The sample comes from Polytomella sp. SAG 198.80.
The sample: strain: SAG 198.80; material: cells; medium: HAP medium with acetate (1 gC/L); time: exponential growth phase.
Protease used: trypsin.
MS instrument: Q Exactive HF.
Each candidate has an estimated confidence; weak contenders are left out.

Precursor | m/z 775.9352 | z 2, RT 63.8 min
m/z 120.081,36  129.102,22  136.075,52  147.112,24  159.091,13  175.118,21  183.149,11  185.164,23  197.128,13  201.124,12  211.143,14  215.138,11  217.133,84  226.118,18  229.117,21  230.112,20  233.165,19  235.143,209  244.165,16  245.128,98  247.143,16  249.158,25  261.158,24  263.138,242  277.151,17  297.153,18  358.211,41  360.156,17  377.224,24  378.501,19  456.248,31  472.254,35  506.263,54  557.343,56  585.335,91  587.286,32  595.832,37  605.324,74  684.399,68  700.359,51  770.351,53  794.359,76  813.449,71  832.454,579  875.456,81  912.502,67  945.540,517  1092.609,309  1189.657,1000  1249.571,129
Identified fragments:
147.112: y1 +K
377.224: y3 +MV
506.263: y4 +E
832.454: y8
945.540: y9 +I
1092.609: y10 +F
1189.657: y11 +P
263.138: b2 +YV
129.102: y1-H2O
245.128: b2-H2O
235.143: a2
197.128: int. VP
201.124: int. VE-CO
229.117: int. VE
233.165: int. FI-CO
261.158: int. FI
358.211: int. PFI
360.156: int. VEM
472.254: int. PFIGG
585.335: int. PFIGGI
120.081: immonium F
136.075: immonium Y
Proposed peptide: YVVPFIGGIVEMVK 99%
Formula: C75H119N15O18S; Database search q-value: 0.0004; Measured neutral mass: 1549.856 Da; Order taken from the database: Y1-V2, G7-V10, M12-V13